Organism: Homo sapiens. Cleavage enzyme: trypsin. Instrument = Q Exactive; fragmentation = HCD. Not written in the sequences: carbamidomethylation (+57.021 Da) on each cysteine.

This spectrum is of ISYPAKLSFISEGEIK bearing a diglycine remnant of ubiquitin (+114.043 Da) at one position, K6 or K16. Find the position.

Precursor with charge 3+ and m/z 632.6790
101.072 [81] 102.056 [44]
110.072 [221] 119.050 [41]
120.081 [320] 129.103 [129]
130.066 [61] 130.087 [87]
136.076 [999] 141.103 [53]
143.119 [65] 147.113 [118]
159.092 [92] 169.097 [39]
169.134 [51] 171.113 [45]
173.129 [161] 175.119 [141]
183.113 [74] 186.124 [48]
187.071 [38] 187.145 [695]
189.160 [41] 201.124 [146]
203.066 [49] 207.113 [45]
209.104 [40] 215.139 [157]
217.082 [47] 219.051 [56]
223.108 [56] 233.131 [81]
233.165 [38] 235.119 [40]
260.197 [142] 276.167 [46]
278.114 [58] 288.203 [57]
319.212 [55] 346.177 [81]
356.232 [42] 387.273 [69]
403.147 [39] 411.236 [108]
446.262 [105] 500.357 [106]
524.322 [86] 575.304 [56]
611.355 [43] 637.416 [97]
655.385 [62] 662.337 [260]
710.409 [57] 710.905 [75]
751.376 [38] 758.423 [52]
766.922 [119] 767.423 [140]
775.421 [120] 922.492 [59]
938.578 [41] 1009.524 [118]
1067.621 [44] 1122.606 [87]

y2 at 260.197, y6 at 662.337 and y7 at 775.421 will fit K6 but will not fit K16. The modified residue is K6: ISYPAK[GG]LSFISEGEIK.

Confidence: 99%
Fragment ions: y1 +K (147.113) | y2 +I (260.197) | y4 +GE (446.262) | y5 +E (575.304) | y6 +S (662.337) | y7 +I (775.421) | y8 +F (922.492) | y9 +S (1009.524) | y10 +L (1122.606) | y13^2+ +PAK[GG] (766.922) | b2 +IS (201.124) | y1-18 (129.103) | y1-17 (130.087) | b2-18 (183.113) | b3-18 (346.177) | a2 (173.129) | internal-PA-28 (141.103) | internal-PA (169.097) | internal-EG (187.071) | internal-SE (217.082) | internal-K[GG]L (356.232) | internal-SEGE (403.147) | internal-PAK[GG] (411.236) | internal-PAK[GG]L (524.322) | internal-PAK[GG]LS (611.355) | internal-PAK[GG]LSF (758.423) | imm E (102.056) | imm F (120.081) | imm Y (136.076) | y13^2+ M+1 (767.423)